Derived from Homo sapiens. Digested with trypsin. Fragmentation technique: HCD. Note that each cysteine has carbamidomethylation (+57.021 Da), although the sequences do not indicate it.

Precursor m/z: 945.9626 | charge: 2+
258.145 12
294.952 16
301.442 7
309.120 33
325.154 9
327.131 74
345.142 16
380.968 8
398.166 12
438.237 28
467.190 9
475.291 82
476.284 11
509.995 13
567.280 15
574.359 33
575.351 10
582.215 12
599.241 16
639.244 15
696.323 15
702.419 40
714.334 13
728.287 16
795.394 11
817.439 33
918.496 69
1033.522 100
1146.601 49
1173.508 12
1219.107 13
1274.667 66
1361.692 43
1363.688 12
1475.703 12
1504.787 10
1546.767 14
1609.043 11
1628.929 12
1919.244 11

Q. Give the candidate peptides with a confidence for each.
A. {"ESQANSGALDTN[+0.9840]QVSLQK": 0.95}

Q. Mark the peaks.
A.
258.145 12 y(2)-NH3
294.952 16 ?
301.442 7 ?
309.120 33 ?
325.154 9 ?
327.131 74 b(3)-H2O
345.142 16 b(3)
380.968 8 ?
398.166 12 b(4)-H2O
438.237 28 ?
467.190 9 ?
475.291 82 y(4)
476.284 11 ?
509.995 13 ?
567.280 15 ?
574.359 33 y(5)
575.351 10 ?
582.215 12 ?
599.241 16 b(6)-H2O
639.244 15 ?
696.323 15 ?
702.419 40 y(6)
714.334 13 ?
728.287 16 b(8)-NH3
795.394 11 ?
817.439 33 y(7)
918.496 69 y(8)
1033.522 100 y(9)
1146.601 49 y(10)
1173.508 12 ?
1219.107 13 ?
1274.667 66 y(12)
1361.692 43 y(13)
1363.688 12 ?
1475.703 12 ?
1504.787 10 ?
1546.767 14 y(15)
1609.043 11 ?
1628.929 12 ?
1919.244 11 ?